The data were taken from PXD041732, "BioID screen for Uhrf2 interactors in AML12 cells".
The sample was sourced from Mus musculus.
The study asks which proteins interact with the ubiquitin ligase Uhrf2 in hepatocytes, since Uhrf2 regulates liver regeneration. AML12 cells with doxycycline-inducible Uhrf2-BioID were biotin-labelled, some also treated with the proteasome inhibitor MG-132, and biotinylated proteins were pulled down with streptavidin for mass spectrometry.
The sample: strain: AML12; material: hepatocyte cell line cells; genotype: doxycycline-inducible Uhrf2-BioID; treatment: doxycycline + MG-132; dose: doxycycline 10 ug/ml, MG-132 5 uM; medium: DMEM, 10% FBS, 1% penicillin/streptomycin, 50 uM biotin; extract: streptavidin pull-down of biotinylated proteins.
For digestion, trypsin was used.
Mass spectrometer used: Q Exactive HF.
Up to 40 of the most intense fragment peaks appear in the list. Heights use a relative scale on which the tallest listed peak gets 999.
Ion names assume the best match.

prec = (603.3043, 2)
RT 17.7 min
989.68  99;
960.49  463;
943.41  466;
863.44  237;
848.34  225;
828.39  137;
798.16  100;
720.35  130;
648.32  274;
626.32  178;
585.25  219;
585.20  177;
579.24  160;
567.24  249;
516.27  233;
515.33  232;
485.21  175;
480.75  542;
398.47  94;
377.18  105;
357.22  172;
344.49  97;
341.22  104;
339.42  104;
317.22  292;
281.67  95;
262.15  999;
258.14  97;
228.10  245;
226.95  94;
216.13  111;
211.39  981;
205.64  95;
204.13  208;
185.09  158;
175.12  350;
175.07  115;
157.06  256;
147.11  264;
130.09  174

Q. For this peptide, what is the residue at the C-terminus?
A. Lysine (K)

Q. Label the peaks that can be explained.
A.
- 130.09: y_1-NH3
- 147.11: y_1
- 157.06: b_2-H2O
- 175.07: b_2
- 204.13: y_2
- 228.10: b_3-H2O
- 317.22: y_3
- 480.75: y_9(2+)
- 516.27: y_10(2+)
- 648.32: y_6
- 863.44: y_8
- 960.49: y_9

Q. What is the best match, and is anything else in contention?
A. SSAPSKSEDLGK
Conf.: 99%
Likely interfering peptide: ISRPGDSDDSR, 2+, precursor 602.78. Ions: y_1 175.12, y_2 262.15, b_3 357.22, y_3 377.18, y_5 579.24, b_6 626.32, b_8 828.39, y_8 848.34, b_9 943.41